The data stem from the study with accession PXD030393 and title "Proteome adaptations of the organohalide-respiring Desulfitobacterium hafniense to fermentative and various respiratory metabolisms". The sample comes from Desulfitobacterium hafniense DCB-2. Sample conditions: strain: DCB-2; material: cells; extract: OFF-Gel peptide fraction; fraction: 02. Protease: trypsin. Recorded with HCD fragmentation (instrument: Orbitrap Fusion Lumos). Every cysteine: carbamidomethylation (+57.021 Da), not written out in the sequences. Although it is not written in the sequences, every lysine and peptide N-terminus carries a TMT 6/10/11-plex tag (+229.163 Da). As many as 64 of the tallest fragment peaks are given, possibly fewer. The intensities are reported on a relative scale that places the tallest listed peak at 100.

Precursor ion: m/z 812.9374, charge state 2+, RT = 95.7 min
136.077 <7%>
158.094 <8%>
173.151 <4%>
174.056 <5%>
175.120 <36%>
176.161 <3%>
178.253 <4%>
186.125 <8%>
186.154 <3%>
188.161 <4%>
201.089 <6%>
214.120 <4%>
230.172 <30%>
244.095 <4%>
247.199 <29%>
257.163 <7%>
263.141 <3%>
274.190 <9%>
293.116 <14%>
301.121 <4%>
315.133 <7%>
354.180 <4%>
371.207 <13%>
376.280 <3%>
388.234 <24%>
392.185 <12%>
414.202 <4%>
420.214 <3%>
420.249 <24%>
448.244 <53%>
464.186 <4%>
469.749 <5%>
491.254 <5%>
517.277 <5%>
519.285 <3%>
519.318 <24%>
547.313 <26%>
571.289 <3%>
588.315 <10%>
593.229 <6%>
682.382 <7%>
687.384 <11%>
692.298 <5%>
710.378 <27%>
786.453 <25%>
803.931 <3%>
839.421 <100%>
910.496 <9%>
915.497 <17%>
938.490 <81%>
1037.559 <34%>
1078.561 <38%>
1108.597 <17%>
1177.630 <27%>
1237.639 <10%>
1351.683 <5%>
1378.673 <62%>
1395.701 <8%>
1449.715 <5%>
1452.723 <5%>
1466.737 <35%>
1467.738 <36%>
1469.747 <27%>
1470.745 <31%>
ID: W[+31.9898]VYEVVAENVR
Probability correct: 0.90
Mods: dioxidation on W1
Elemental formula: C71[13C]4H114N17[15N]O22
Calculated monoisotopic mass: 1623.8460 Da
Precursor error: +8.8 ppm
Share of listed intensity explained: 71%
Cleavages seen: 10 of 10
Protein's organism: Desulfitobacterium hafniense
Order not shown by the fragments: none
Fragment assignments: Imm-Y 136.077 | y_1-NH3 158.094 | y_1 175.120 | internal-NV-CO 186.125 | internal-AE 201.089 | internal-NV 214.120 | tag ion 230.172 | internal-EN 244.095 | y_2-NH3 257.163 | internal-VY 263.141 | y_2 274.190 | internal-YE 293.116 | internal-AEN 315.133 | y_3-NH3 371.207 | y_3 388.234 | internal-VYE 392.185 | internal-VAEN 414.202 | a_1 420.249 | b_1 448.244 | internal-VYEV 491.254 | y_4 517.277 | a_2 519.318 | b_2 547.313 | y_5-NH3 571.289 | y_5 588.315 | a_3 682.382 | y_6 687.384 | b_3 710.378 | y_7 786.453 | prec-H2O++ 803.931 | b_4 839.421 | a_5 910.496 | y_8 915.497 | b_5 938.490 | b_6 1037.559 | y_9 1078.561 | b_7 1108.597 | y_10 1177.630 | b_8 1237.639 | b_9 1351.683